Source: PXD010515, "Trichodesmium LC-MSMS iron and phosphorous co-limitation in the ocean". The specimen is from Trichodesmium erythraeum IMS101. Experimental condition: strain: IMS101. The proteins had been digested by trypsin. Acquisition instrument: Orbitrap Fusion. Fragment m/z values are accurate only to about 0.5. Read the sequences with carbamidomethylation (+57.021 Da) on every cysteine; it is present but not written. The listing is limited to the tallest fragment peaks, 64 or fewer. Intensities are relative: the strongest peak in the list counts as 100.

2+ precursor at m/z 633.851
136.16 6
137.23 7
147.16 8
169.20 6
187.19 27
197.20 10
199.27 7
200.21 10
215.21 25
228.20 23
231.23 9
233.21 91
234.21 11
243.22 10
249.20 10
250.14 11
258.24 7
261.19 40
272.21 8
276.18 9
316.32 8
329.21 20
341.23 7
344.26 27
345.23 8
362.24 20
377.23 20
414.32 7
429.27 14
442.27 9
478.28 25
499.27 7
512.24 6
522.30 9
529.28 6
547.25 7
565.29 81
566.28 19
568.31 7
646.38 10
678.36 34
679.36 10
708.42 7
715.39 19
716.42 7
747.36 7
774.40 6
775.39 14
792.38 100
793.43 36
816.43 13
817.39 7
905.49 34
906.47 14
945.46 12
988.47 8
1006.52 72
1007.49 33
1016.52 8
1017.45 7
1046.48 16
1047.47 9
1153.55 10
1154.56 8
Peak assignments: 147.16 y1; 233.21 a2; 243.22 b2-H2O; 258.24 y2-H2O; 261.19 b2; 276.18 y2; 344.26 b3-H2O; 362.24 b3; 377.23 y3; 478.28 y4; 547.25 y5-H2O; 565.29 y5; 566.28 y5 M+1; 568.31 y10-H2O^2; 678.36 y6; 679.36 y6 M+1; 774.40 y7-H2O; 775.39 y7-NH3; 792.38 y7; 793.43 y7 M+1; 905.49 y8; 906.47 y8 M+1; 988.47 y9-H2O; 1006.52 y9; 1007.49 y9 M+1; 1153.55 y10; 1154.56 y10 M+1
Interpretation: LFTINISTTEK (0.99)
PTMs: none; Elemental formula: C57H95N13O19; Calculated mass: 1265.6867 Da; Explained intensity: 66%; Bond coverage: 10 of 10; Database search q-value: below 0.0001; Protein match: Photosystem II oxygen evolving complex protein PsbP (Tery_0164, Q11A16); Position in protein: 151-161; Order not fixed by the main ion series: none